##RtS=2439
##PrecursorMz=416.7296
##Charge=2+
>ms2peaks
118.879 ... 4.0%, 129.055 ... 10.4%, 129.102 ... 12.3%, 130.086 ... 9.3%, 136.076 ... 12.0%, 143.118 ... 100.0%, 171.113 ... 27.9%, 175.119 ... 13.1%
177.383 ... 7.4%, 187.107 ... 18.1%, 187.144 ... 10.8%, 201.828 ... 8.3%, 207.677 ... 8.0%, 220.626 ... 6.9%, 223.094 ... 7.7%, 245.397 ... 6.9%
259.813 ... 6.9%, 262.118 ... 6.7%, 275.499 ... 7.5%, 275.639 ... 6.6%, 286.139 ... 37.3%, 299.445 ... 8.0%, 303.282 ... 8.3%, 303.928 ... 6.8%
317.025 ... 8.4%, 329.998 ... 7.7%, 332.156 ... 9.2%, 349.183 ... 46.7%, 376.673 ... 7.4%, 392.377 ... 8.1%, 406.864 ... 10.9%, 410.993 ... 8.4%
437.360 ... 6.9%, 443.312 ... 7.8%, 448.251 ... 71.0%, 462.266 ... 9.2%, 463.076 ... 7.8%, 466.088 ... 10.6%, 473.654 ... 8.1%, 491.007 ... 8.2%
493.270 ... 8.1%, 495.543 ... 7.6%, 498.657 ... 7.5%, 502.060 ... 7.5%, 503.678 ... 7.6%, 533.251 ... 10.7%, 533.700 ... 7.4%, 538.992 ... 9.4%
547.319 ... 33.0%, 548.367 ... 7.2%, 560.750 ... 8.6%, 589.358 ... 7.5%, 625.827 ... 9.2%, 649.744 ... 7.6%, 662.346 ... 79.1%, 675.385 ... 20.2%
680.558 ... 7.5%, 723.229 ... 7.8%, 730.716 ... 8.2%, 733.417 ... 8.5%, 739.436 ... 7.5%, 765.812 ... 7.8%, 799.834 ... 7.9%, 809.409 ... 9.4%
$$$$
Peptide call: GLDVVSSR
How sure: secure, 99%
Formula: C34H61N11O13
Calculated mass: 831.4450 Da
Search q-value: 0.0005
Protein: peptidylprolyl isomerase (CHLRE_10g466850v5, A0A2K3DCA6)
Taxon: Chlamydomonas reinhardtii
Precursor neutral mass: 831.445 Da
Order taken from the database: G1-L2
Peak annotations: 175.119: y1, 349.183: y3, 448.251: y4, 547.319: y5, 662.346: y6, 171.113: b2, 286.139: b3, 332.156: y3-NH3, 143.118: a2, 187.107: internal VS

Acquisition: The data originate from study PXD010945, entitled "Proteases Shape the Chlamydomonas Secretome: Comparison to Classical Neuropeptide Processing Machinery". The origin of the sample is Chlamydomonas reinhardtii. Experimental condition: material: soluble secretome of mating gametes; extract: SDS-PAGE gel slice, tryptic digest. Peptides were generated by digestion with trypsin. Acquisition was done on Orbitrap Fusion.